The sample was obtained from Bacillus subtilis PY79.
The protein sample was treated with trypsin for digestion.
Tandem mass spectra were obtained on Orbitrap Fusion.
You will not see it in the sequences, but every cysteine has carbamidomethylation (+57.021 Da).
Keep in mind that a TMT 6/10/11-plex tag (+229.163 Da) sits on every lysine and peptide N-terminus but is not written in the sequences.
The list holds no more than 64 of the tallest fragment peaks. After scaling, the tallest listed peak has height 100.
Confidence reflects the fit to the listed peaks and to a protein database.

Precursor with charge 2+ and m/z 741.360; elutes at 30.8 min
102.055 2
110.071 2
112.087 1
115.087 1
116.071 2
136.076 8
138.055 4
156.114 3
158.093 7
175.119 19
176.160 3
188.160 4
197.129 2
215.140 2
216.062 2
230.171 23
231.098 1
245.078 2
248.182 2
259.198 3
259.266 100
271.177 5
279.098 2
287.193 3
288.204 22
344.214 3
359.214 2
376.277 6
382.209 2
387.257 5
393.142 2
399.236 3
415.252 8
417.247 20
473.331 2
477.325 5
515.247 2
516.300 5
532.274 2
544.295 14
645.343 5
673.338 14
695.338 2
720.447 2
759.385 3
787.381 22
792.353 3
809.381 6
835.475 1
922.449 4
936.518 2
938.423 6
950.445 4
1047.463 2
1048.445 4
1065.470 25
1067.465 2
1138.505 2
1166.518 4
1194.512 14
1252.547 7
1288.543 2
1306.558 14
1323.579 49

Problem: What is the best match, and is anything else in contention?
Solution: GGAEENYDELR, probability 99%

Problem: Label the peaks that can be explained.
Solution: 175.119 = y1, 288.204 = y2, 417.247 = y3, 532.274 = y4, 695.338 = y5, 809.381 = y6, 938.423 = y7, 1067.465 = y8, 1138.505 = y9, 287.193 = b1, 344.214 = b2, 415.252 = b3, 544.295 = b4, 673.338 = b5, 787.381 = b6, 950.445 = b7, 1065.470 = b8, 1194.512 = b9, 158.093 = y1-NH3, 271.177 = y2-NH3, 399.236 = y3-H2O, 515.247 = y4-NH3, 792.353 = y6-NH3, 1047.463 = b8-H2O, 1048.445 = b8-NH3, 259.198 = a1, 387.257 = a3, 516.300 = a4, 645.343 = a5, 759.385 = a6, 922.449 = a7, 1166.518 = a9, 245.078 = internal DE, 279.098 = internal YD, 393.142 = internal NYD, 102.055 = E immonium, 112.087 = R-NH3 immonium, 136.076 = Y immonium, 230.171 = cleaved tag

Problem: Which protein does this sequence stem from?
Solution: Probable transcriptional regulatory protein YeeI (yeeI, O31509), residues 73 to 83.

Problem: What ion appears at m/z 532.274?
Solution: The ion y4 accounts for m/z 532.274: the last 4 residues (DELR), charge 1+.

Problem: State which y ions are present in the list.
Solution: y1, y2, y3, y4, y5, y6, y7, y8 and y9.